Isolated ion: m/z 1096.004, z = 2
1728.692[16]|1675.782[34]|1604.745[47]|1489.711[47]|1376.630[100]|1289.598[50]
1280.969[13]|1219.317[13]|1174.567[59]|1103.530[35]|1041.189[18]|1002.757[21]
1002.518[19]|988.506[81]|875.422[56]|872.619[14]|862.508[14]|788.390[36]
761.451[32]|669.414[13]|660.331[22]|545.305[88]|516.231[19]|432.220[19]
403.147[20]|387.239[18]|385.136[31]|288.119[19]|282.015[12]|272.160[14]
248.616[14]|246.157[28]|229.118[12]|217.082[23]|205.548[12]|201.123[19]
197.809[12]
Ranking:
1) ADLSEADLSDADLSGADLGEAR, probability 0.99
Calculated monoisotopic mass: 2189.9924 Da
Matched intensity: 75%
Backbone bonds with an ion: 14 of 21
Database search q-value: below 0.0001
Taxon: Chlorobaculum tepidum
Residues the ladder does not order: A1-E5, G15-A16, G19-E20, A21-R22
Marked peaks: int LS (201.123), int SE (217.082), int DL (229.118), y2 (246.157), a3 (272.160), int SEA (288.119), int SEAD (403.147), y4 (432.220), b5 (516.231), y5 (545.305), y6 (660.331), y8 (788.390), y9 (875.422), y10 (988.506), y11 (1103.530), y12 (1174.567), y13 (1289.598), y14 (1376.630), y15 (1489.711), y16 (1604.745), y17 (1675.782)

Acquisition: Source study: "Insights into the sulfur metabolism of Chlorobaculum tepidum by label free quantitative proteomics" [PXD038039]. The sample derives from Chlorobaculum tepidum TLS. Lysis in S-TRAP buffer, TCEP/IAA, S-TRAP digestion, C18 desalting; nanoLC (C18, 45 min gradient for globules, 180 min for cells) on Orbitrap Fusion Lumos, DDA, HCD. The sample: material: whole cell lysate; time: 40 hours post incubation. Protein cleavage by trypsin. Fragmentation type: HCD.